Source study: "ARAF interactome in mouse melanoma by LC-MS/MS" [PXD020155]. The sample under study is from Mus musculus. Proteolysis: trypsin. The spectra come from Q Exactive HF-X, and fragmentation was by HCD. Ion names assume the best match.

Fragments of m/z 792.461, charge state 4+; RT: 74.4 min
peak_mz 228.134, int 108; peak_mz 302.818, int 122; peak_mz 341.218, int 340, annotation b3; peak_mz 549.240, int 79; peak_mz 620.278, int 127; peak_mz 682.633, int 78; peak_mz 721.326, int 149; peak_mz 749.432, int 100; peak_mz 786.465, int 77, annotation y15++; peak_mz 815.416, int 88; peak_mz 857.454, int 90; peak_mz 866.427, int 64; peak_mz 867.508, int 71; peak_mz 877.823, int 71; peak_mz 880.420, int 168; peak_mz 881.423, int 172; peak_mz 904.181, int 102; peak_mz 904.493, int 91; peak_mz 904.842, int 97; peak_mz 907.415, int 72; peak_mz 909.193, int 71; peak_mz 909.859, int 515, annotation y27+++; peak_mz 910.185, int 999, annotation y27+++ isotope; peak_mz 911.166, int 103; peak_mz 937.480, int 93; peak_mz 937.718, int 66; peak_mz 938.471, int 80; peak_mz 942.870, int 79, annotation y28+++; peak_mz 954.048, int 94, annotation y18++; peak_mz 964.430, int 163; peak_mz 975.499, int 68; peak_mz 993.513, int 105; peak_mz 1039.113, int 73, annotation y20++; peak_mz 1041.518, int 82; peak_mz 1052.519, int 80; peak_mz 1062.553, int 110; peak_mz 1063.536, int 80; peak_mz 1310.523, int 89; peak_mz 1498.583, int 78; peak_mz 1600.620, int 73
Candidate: LVQVPNDGGPLGIHVVPFSARGGRTLGLLVK [60%]
Precursor neutral mass: 3165.815 Da